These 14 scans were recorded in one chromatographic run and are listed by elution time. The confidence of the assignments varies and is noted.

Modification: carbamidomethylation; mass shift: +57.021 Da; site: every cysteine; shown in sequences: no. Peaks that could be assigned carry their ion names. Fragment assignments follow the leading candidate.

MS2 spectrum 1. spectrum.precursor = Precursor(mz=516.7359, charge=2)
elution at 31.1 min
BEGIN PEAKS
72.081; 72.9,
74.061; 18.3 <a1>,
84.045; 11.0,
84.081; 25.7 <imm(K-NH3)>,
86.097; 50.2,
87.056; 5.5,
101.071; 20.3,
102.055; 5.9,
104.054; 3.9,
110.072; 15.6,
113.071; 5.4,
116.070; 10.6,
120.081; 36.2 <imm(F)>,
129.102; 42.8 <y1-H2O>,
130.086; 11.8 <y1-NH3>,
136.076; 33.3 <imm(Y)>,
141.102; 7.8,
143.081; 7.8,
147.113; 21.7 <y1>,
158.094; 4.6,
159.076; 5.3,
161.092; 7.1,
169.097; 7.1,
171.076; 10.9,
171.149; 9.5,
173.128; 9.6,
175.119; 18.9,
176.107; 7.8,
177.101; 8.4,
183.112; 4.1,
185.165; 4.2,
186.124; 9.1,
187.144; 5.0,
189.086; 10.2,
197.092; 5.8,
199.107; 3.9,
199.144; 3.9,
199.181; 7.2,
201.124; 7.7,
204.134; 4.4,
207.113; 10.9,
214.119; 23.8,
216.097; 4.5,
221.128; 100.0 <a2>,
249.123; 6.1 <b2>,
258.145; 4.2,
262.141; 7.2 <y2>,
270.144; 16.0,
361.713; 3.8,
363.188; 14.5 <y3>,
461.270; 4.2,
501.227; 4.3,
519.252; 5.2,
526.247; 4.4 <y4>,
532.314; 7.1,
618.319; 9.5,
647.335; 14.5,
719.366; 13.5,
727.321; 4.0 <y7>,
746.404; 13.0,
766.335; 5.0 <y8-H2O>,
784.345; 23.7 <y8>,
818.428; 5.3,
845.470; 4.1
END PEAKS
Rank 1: TFGGGSYTDK (95%)
Bonds covered: 6 of 9

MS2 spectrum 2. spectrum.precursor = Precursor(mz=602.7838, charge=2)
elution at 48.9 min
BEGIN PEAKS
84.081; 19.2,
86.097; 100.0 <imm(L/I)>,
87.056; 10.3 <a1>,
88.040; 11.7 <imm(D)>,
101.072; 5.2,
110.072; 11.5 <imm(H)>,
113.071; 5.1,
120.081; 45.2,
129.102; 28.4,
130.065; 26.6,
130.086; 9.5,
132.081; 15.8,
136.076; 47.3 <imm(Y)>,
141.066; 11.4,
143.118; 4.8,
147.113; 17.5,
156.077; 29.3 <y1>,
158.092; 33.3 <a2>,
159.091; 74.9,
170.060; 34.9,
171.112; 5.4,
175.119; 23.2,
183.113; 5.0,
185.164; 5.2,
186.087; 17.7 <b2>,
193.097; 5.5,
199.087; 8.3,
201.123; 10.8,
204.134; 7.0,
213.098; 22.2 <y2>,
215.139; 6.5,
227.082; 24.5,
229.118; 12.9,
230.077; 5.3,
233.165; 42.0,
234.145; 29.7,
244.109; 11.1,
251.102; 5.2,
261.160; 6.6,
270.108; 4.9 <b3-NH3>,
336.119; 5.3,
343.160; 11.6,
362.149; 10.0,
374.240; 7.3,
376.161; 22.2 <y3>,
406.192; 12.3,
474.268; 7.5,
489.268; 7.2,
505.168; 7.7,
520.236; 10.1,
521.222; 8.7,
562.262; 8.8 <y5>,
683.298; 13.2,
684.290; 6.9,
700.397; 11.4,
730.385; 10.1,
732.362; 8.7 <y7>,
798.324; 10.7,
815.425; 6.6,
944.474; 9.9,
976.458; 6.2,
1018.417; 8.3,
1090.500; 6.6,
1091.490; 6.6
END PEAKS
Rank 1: NATDAGLSVYGH (90%)
Bonds covered: 6 of 11

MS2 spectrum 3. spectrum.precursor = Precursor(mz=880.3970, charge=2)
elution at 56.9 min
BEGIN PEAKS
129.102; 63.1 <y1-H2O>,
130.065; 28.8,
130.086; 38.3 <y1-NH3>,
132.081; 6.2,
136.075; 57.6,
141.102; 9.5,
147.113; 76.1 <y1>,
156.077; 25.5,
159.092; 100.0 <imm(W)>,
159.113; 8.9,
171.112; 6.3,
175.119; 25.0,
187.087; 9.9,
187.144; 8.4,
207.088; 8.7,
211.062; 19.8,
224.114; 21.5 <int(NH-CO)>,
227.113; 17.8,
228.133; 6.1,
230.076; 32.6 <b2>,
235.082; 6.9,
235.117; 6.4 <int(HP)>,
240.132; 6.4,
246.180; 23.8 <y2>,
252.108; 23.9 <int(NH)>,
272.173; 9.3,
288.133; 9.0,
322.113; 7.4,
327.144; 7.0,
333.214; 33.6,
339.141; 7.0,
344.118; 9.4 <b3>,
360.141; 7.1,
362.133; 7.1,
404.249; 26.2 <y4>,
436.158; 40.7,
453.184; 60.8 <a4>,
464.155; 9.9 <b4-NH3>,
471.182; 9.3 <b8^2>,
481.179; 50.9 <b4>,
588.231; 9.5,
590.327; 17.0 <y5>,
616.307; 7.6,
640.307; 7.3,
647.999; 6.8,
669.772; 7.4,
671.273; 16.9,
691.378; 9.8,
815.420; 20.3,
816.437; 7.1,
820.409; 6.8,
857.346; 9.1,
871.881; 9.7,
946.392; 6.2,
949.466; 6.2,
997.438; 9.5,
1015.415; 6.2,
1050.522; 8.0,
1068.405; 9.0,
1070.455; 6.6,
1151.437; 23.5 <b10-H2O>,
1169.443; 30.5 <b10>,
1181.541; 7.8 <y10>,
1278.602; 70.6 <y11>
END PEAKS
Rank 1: NDNHPM[+15.9949]SEEVWGTVK as its M+1 isotope (98%)
Bonds covered: 9 of 14

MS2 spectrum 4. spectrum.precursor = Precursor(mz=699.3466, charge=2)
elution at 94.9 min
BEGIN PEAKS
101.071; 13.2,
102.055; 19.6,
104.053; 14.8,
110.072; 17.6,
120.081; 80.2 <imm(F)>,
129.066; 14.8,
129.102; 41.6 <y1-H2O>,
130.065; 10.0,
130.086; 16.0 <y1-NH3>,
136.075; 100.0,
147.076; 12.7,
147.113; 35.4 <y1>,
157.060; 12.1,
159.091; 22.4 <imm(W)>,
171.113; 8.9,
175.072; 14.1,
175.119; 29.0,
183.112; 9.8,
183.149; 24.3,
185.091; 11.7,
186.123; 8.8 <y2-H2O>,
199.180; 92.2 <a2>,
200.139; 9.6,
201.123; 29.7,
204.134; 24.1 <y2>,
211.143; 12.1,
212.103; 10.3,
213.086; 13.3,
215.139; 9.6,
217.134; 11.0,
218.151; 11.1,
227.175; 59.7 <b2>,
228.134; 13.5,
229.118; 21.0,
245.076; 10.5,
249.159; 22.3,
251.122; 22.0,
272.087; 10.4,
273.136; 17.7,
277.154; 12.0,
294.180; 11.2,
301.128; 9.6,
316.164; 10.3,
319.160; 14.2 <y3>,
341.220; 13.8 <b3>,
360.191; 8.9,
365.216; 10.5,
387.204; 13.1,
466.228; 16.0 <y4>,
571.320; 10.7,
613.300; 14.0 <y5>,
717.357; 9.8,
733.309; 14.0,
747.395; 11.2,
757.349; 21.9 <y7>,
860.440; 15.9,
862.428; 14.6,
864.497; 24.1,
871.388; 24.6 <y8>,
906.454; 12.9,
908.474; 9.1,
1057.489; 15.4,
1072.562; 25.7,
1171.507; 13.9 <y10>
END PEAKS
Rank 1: IINWNGSFFDGK (99%)
Bonds covered: 9 of 11

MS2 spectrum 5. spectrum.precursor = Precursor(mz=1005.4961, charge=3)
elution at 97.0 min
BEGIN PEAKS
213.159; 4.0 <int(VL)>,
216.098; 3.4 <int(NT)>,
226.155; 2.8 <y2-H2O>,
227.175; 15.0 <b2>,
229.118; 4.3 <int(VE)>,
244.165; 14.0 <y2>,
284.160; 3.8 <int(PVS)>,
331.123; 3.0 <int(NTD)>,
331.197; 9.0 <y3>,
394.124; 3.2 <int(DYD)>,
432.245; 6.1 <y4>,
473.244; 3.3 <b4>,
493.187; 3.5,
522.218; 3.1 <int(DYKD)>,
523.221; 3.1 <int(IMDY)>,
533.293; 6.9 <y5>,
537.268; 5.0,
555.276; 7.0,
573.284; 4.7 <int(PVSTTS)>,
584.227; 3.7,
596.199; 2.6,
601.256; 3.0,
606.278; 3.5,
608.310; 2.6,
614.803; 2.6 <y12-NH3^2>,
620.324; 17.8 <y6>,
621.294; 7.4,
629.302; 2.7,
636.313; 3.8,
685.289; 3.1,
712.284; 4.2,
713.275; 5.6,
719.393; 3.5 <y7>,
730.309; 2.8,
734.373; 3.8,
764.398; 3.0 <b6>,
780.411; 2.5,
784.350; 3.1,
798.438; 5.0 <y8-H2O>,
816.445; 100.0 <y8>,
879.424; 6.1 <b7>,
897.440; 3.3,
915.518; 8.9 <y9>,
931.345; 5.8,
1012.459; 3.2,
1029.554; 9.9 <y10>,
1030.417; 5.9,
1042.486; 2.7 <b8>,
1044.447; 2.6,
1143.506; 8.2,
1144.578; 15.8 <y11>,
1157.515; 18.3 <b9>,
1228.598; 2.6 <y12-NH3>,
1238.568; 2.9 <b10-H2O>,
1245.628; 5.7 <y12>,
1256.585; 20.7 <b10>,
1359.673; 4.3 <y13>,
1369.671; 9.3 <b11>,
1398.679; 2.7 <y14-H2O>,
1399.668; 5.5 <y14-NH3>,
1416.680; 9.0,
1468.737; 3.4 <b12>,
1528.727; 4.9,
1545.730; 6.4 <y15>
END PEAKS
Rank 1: IIMDYKDYDVLVEGNTDNVPVSTTSPK as its M+1 isotope (99%)
Bonds covered: 21 of 26

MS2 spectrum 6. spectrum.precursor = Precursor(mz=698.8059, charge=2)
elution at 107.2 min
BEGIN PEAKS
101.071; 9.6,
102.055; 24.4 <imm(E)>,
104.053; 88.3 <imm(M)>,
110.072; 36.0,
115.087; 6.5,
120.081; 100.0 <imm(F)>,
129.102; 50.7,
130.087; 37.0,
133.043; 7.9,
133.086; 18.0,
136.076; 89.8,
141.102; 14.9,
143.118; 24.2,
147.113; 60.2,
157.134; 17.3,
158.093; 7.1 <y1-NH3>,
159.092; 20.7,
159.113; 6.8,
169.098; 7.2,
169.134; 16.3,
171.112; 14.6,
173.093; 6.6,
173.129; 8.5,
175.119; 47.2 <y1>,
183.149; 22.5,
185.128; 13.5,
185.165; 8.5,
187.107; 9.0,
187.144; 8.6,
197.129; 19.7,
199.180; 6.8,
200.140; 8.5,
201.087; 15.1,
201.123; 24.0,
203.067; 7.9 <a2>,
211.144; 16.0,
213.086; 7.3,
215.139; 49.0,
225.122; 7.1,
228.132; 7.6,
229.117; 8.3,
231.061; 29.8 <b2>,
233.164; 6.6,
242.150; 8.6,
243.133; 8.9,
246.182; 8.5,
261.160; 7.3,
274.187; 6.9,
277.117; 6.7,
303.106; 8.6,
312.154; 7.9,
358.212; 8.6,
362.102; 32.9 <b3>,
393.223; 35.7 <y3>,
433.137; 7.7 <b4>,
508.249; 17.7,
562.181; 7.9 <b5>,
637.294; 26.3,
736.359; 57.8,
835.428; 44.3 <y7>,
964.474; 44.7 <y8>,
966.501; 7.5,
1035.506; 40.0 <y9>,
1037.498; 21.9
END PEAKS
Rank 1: DDMAEAVE[+14.0157]EAFR (40%) or DDMAEAVEE[+14.0157]AFR (40%) or none of these (20%)
Localization is not certain.

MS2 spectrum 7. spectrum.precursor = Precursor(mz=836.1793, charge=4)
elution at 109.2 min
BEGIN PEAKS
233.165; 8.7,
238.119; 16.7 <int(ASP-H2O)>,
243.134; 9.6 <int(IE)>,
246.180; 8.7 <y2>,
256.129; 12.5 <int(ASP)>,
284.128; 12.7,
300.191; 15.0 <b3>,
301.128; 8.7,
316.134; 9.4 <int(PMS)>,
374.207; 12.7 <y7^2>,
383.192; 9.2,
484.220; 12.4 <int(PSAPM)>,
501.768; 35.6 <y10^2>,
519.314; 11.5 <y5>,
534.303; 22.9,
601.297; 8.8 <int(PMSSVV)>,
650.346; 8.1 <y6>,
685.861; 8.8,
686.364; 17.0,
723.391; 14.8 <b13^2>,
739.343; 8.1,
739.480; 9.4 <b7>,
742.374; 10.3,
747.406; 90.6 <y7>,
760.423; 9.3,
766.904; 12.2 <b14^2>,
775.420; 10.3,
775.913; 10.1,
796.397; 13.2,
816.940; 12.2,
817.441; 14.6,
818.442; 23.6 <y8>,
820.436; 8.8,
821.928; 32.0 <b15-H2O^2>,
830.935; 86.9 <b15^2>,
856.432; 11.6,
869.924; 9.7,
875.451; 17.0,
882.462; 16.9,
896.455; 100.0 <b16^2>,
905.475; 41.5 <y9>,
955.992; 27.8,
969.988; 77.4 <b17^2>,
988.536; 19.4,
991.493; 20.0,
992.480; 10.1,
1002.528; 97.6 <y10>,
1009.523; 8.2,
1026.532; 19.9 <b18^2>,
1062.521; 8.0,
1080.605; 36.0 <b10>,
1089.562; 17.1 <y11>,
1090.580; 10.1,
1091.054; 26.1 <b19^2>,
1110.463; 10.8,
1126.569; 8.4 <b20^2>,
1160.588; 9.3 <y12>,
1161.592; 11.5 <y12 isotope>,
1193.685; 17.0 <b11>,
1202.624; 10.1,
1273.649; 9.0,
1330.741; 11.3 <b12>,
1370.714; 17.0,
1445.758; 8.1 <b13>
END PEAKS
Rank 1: TVVLGIRPEDIHDSQMFIEASPSAPMSSVVK as its M+1 isotope (99%)
Bonds covered: 20 of 30

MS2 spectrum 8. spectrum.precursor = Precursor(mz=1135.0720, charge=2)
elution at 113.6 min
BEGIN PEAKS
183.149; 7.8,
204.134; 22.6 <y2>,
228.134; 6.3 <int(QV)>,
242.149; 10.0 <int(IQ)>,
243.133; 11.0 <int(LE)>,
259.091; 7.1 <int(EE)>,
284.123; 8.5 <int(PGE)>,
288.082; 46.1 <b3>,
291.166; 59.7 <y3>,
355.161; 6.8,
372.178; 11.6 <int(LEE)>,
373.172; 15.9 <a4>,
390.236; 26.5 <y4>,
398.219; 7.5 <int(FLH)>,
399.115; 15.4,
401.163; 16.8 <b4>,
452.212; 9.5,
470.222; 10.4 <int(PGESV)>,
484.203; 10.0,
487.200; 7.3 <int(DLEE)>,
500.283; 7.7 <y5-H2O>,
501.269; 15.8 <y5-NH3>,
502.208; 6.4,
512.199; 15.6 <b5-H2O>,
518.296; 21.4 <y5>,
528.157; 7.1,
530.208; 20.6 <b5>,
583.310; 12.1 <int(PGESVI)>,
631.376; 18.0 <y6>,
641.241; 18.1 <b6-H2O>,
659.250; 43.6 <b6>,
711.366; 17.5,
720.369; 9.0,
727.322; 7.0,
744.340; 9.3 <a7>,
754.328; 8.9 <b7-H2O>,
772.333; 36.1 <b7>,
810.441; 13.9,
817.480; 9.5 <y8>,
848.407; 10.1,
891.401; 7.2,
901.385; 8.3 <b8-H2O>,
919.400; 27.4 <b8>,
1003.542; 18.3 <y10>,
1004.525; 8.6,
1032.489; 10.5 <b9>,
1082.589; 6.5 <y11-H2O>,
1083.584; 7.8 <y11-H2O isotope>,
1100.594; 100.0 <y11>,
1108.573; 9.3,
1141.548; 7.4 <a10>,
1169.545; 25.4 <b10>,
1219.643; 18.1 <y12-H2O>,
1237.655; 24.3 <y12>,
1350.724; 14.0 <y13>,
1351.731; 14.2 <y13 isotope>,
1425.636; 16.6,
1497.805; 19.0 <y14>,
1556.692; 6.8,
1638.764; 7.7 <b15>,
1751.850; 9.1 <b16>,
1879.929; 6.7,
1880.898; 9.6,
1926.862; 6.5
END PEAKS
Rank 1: N[+0.9840]GDLEEIFLHPGESVIQVSGK (99%)
Bonds covered: 15 of 20

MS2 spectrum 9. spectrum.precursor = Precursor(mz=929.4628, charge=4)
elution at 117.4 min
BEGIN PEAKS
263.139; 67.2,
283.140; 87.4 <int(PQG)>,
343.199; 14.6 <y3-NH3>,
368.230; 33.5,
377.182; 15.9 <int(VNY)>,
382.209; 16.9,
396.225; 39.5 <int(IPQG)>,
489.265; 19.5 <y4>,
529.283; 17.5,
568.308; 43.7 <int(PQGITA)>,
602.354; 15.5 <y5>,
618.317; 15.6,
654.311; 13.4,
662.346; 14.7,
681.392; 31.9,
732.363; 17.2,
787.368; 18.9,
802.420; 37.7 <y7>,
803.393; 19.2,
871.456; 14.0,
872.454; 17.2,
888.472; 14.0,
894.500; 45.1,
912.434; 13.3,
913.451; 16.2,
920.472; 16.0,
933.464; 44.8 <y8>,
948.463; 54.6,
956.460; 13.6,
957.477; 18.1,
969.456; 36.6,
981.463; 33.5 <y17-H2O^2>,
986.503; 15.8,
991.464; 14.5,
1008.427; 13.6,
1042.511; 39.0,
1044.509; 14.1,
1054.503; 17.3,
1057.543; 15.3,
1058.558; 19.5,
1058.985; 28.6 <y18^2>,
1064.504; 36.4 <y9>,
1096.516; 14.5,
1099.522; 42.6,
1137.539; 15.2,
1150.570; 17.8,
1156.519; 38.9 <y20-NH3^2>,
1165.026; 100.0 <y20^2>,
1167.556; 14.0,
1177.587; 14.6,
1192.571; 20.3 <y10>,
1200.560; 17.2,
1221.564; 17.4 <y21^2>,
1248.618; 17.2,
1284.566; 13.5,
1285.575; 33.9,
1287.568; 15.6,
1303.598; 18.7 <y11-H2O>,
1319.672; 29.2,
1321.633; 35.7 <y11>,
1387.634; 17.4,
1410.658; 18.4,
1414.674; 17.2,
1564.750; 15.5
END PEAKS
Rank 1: TIPQGITALVNYIPDHSAEENKEQMMAEIENVK as its M+2 isotope (90%)
Bonds covered: 10 of 32

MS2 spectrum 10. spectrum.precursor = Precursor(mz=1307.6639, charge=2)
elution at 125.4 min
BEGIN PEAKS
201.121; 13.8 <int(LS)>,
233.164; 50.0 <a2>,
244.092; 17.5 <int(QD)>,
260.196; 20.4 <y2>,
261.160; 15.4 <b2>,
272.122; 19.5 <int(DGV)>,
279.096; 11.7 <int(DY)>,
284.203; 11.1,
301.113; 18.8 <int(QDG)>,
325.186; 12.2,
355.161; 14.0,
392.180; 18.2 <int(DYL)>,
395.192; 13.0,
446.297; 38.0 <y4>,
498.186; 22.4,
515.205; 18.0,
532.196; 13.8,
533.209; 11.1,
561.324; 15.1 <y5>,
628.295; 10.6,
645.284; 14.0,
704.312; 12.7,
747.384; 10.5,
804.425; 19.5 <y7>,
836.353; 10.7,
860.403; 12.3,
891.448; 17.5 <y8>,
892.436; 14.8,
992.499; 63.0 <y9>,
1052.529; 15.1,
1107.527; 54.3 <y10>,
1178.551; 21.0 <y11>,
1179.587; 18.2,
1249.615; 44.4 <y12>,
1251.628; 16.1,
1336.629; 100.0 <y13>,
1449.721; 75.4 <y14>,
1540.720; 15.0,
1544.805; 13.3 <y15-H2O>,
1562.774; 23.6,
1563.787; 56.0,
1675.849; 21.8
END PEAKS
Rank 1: FIQDGVDYLLLSAADTSGWDSVLK as its M+1 isotope (99%)
Bonds covered: 12 of 23

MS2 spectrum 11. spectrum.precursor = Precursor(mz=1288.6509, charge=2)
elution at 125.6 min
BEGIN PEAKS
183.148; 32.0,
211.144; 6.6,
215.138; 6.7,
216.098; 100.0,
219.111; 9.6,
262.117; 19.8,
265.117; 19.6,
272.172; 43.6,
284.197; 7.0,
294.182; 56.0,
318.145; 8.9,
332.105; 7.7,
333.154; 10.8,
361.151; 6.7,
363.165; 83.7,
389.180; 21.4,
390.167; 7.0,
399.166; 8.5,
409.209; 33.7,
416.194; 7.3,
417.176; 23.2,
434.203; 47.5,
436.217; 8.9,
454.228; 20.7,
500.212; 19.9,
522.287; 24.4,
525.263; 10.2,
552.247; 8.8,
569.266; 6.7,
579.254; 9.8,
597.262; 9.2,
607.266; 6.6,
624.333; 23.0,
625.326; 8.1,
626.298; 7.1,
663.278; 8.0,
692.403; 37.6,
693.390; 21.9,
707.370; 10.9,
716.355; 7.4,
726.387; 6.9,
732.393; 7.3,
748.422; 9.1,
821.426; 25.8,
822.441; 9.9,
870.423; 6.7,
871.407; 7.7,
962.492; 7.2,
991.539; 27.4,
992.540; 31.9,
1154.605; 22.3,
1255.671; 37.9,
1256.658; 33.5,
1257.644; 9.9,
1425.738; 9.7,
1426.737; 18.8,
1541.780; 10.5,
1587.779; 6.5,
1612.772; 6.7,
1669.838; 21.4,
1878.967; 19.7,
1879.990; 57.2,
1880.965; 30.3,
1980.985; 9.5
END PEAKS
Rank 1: no confident match

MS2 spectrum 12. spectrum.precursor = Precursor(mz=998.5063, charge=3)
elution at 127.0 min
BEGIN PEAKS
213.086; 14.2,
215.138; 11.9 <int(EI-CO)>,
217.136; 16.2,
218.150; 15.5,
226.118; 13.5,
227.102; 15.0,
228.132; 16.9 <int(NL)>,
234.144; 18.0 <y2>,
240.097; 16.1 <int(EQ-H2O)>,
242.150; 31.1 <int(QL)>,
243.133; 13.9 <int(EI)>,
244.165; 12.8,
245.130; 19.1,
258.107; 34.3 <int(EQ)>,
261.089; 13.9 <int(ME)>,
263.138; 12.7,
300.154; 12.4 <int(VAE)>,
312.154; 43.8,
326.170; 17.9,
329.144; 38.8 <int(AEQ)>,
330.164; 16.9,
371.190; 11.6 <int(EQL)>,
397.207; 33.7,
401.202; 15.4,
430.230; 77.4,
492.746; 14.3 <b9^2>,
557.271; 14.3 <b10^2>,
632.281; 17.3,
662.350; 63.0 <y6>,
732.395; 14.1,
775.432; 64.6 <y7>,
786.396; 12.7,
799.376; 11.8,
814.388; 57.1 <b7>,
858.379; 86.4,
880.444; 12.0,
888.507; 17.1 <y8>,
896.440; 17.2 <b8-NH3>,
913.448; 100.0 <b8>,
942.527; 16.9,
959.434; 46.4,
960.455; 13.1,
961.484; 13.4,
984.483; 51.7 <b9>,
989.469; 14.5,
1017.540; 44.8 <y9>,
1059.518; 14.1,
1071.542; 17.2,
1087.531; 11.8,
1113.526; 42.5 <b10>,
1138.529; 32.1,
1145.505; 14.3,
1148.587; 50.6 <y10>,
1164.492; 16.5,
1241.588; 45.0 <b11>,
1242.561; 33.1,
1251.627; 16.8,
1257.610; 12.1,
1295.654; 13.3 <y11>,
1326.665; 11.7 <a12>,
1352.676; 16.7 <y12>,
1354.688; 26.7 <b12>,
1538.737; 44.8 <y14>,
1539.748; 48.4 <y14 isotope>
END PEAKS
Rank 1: AYHSQNLVAEQLVGEGFMEILNNSLSK as its M+2 isotope (99%)
Bonds covered: 15 of 26

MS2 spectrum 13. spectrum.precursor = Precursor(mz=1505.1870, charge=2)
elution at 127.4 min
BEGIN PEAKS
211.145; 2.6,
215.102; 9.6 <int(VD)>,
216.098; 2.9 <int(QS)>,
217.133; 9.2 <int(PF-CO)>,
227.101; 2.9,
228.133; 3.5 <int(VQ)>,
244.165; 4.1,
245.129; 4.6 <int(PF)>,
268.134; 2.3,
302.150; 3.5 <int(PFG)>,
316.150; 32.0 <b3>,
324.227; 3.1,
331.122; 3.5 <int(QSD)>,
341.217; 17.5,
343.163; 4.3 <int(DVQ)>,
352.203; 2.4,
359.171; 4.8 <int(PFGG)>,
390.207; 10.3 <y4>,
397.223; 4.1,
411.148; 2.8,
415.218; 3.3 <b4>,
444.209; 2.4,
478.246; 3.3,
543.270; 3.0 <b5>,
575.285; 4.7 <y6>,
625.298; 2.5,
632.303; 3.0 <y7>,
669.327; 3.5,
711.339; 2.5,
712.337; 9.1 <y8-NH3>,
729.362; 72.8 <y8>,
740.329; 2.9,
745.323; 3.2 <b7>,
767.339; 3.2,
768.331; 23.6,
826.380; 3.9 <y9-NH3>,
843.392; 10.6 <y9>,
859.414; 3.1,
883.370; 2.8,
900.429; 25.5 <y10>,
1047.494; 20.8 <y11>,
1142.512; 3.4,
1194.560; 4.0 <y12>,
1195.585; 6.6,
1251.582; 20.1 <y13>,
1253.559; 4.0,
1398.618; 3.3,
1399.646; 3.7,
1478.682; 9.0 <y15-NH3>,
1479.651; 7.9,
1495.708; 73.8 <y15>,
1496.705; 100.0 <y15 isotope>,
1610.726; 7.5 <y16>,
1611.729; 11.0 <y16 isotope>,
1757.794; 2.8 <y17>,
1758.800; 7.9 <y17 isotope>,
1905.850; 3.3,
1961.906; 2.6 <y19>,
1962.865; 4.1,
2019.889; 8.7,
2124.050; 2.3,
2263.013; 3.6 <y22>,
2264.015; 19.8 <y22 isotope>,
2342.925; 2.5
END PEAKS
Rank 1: TVDVQSDPFGGFFDPFGFFGNPGGQGGTR as its M+2 isotope (99%)
Bonds covered: 17 of 28

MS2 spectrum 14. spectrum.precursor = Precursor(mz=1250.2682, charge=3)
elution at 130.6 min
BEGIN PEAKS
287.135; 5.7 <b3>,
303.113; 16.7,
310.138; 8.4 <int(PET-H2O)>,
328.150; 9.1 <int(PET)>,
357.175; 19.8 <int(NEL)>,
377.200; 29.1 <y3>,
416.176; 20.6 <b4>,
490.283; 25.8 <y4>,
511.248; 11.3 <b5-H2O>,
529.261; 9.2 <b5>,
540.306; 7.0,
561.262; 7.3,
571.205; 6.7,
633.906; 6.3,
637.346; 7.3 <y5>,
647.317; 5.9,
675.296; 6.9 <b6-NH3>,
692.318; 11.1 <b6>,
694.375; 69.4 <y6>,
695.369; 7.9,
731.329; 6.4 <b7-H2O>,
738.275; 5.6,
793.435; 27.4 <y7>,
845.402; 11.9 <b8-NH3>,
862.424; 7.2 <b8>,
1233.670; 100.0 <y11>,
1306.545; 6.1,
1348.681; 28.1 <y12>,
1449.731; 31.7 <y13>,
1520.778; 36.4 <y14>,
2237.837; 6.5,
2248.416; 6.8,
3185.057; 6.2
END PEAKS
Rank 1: TANELYGIENFTDMIGDETIATDPETLVGFLTEK as its M+1 isotope (90%)
Bonds covered: 14 of 33

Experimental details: Multi-omics study (metagenomics, metatranscriptomics, metabolomics and metaproteomics) of fecal microbiomes from people with Parkinson's disease, people with idiopathic REM sleep behaviour disorder (a prodrome of Parkinson's disease) and healthy controls. These runs are label-free metaproteomics of stool samples, aimed at functional differences of the gut microbiome between the groups. The proteins underwent trypsin digestion. The spectra were recorded on Q Exactive HF.